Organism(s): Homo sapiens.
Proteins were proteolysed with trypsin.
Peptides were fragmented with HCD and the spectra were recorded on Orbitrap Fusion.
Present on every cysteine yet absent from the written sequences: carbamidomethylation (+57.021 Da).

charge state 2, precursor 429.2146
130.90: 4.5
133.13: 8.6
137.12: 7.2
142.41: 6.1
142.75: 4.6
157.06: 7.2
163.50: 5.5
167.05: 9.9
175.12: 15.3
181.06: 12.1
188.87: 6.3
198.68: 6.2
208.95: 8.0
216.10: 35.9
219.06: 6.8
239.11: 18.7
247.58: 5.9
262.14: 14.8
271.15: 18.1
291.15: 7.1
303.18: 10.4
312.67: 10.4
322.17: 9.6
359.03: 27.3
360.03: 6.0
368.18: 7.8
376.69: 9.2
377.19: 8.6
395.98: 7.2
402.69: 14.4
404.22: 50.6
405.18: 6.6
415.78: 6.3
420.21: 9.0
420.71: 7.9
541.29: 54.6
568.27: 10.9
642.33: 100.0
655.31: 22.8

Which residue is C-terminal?
R, arginine.

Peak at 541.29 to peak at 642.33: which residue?
The gap comes to 101.04. The residue that fits is threonine (T), residue mass 101.05.

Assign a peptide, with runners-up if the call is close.
SQTHTQR (almost certain, 99%)

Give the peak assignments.
y1+ +R = 175.12; y2+ +Q = 303.18; y3+ +T = 404.22; y4+ +H = 541.29; y4++ = 271.15; y5+ +T = 642.33; b2+ +SQ = 216.10; y4-H2O++ = 262.14; y5-H2O++ = 312.67; y6-H2O++ = 376.69; y6-NH3++ = 377.19; prec-H2O++ = 420.21; int TH = 239.11

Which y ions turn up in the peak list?
y1, y2, y3, y4 and y5.

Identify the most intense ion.
Peak m/z 642.33 -> y5+: the last 5 residues (THTQR), charge 1+.

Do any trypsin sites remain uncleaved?
No missed cleavages.

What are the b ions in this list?
b2.